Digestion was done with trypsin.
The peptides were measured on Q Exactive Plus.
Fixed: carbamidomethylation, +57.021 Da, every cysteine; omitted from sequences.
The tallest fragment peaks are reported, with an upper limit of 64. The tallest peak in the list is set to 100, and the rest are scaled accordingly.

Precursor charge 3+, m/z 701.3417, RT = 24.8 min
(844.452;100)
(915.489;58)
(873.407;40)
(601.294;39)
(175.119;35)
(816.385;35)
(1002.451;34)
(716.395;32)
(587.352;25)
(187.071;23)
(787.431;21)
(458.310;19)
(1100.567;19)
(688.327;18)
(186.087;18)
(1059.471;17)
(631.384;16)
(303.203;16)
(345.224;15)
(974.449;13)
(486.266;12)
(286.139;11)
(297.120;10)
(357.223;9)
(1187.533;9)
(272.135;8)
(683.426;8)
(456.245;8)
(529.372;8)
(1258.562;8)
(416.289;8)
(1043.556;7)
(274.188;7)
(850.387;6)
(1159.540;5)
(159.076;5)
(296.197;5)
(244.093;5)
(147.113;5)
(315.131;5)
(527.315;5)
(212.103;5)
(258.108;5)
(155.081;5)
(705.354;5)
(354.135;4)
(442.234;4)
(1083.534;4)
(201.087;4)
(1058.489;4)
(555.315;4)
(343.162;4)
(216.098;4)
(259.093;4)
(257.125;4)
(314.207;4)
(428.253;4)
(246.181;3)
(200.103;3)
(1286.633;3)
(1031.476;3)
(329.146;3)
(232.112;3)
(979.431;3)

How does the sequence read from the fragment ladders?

In neutral form, the 3+ precursor at m/z 701.3417 has a mass of 2101.003 Da.

From the C-terminus, the y series, with water plus one proton (19.018) as its origin:
y1 175.119: +156.101 = R
y2 274.188: +99.069 = V
y3 345.224: +71.036 = A
y4 458.310: +113.086 = L/I
y5 587.352: +129.042 = E
y6 716.395: +129.043 = E
y7 787.431: +71.036 = A
y8 844.452: +57.021 = G
y9 915.489: +71.037 = A
y10 1043.556: +128.067 = Q
y11 1100.567: +57.011 = G
y(n) 1286.633: +186.066 = possibly W, or A + D, or E + G
From the final y ion to the whole peptide (MH+): 815.38 = an unread stretch

b-ion series, N-terminus onward, starting at 1.007 (a proton):
b(n) 357.223: +356.216 = an unread stretch
b(n) 486.266: +129.043 = E
b(n) 601.294: +115.028 = D
b(n) 688.327: +87.033 = S
b(n) 816.385: +128.058 = Q
b(n) 873.407: +57.022 = G
b(n) 1002.451: +129.044 = E
b(n) 1059.471: +57.020 = G
b(n) 1187.533: +128.062 = Q
b(n) 1258.562: +71.029 = A

The steps fix <gap 356.216>EDSQGEGQAGAEELAVR, where a mass stands for residues that they leave open. Leu and Ile weigh the same, so both are written L.

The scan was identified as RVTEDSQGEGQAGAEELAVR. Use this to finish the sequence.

RVT weighs 356.217, for the gap of 356.216.
The whole peptide comes to 2101.004 Da, against 2101.003 measured.

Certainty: confident
Annotation: y1 +R = 175.119, y2 +V = 274.188, y3 +A = 345.224, y4 +L = 458.310, y5 +E = 587.352, y6 +E = 716.395, y7 +A = 787.431, y8 +G = 844.452, y9 +A = 915.489, y10 +Q = 1043.556, y11 +G = 1100.567, y13 +GE = 1286.633, b3 +RVT = 357.223, b4 +E = 486.266, b5 +D = 601.294, b6 +S = 688.327, b7 +Q = 816.385, b8 +G = 873.407, b9 +E = 1002.451, b10 +G = 1059.471, b11 +Q = 1187.533, b12 +A = 1258.562, y11-17 = 1083.534, a9 = 974.449, a10 = 1031.476, a11 = 1159.540, GE-28 internal = 159.076, QG internal = 186.087, GE internal = 187.071, QA internal = 200.103, AE internal = 201.087, SQ internal = 216.098, GEG internal = 244.093, GQA internal = 257.125, GAE internal = 258.108, EE internal = 259.093, QGE-18 internal = 297.120, QGE internal = 315.131, AGAE internal = 329.146